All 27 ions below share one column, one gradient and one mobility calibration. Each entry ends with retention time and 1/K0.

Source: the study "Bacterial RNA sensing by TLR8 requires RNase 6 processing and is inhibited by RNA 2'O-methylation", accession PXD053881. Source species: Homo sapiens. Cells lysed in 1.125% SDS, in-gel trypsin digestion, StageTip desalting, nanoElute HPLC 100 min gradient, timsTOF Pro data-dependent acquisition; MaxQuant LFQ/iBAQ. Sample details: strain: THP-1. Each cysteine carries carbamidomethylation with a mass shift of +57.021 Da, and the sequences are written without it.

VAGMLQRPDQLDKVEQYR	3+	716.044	47.3	0.932
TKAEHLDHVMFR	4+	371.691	15.8	0.723
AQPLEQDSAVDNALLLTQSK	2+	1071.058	71.3	1.207
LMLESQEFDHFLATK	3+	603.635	74.1	0.841
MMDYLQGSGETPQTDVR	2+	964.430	50.4	1.141
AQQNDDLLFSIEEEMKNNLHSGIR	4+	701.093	84.4	0.908
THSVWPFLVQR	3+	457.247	64.0	0.759
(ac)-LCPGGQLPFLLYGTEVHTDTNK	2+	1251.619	85.8	1.444
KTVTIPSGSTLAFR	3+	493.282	47.3	0.786
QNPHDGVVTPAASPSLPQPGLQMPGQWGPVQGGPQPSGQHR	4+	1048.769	71.1	0.937
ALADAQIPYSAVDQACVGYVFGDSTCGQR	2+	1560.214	81.9	1.447
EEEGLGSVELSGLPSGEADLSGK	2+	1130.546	70.2	1.226
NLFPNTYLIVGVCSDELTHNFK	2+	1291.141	85.5	1.332
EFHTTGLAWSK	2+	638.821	37.0	0.938
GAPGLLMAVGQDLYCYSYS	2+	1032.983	91.8	1.181
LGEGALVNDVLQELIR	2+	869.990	93.5	1.085
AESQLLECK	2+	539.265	17.9	0.856
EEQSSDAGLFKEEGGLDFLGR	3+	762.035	75.4	0.908
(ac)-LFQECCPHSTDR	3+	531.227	33.6	0.824
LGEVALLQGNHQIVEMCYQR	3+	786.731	68.8	1.028
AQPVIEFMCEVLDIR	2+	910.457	95.0	1.113
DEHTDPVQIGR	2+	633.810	18.8	0.913
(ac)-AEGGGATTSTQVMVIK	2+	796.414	46.4	1.085
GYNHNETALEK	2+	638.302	7.5	0.939
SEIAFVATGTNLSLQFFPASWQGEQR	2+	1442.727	90.7	1.400
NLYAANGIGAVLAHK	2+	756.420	57.1	1.064
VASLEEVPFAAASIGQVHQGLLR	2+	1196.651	81.0	1.473